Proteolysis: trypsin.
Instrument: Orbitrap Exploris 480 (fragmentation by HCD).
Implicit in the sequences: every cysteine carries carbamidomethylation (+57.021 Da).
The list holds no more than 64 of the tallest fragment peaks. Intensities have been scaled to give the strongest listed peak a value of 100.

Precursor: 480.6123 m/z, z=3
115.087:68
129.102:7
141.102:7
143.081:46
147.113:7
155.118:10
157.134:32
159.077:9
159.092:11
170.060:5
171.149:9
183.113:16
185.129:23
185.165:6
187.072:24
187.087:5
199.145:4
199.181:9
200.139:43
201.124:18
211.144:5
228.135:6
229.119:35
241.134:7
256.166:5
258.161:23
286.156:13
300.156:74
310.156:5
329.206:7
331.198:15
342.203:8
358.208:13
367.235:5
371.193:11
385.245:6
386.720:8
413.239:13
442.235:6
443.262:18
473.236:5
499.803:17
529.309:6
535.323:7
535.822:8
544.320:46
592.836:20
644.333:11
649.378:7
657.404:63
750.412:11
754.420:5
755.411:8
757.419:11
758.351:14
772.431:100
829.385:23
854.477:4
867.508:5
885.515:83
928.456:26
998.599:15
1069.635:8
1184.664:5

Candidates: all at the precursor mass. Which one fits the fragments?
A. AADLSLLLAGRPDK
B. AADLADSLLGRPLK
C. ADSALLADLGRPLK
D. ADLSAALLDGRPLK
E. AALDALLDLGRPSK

E
How many b and y ions does each candidate match? 6 for A, 9 for B, 2 for C, 3 for D and 19 for E.

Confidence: 0.99
Fragment matches:
  115.087 a2
  129.102 y1-H2O
  143.081 b2
  147.113 y1
  157.134 internal AL-CO
  159.077 internal DA-CO
  185.129 internal AL
  187.072 internal DA
  201.124 internal LD-CO
  229.119 internal LD
  256.166 b3
  300.156 internal ALD
  329.206 y6(2+)
  331.198 y3
  342.203 internal LLD
  371.193 b4
  386.720 y7(2+)
  413.239 internal LDAL
  443.262 y8(2+)
  499.803 y9(2+)
  535.323 y10(2+)
  535.822 y10(2+) iso1
  544.320 y5
  592.836 y11(2+)
  649.378 y12(2+)
  657.404 y6
  754.420 y7-H2O
  755.411 y7-NH3
  772.431 y7
  867.508 y8-H2O
  885.515 y8
  998.599 y9
  1069.635 y10
  1184.664 y11